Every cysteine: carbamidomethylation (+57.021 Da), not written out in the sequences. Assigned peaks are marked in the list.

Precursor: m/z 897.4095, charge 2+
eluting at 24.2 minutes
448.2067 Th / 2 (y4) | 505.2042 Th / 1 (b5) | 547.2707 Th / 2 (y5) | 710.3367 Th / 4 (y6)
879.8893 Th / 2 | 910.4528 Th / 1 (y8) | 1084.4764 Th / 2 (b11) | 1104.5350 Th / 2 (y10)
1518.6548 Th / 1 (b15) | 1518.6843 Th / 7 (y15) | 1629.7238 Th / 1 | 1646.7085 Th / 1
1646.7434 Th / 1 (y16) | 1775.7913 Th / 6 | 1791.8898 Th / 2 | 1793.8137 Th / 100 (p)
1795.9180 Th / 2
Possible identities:
#1 FQGGDNAGHTVYVGDEK	near certain, 99%
Calculated monoisotopic mass: 1792.8016 Da; Intensity explained: 89%; Species: Chryseobacterium nematophagum; Neutral mass: 1792.804 Da; Stretches of unproven order: G3-D5, N6-A7, G8-H9, T10-V11, G14-D15, E16-K17

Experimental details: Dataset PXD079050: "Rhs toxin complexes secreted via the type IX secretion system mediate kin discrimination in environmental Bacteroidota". The sample was prepared from Chryseobacterium nematophagum. Sample conditions: material: culture supernatant (secreted proteins); time: overnight culture; extract: TCA precipitation. The proteins underwent trypsin digestion. The instrument was timsTOF HT.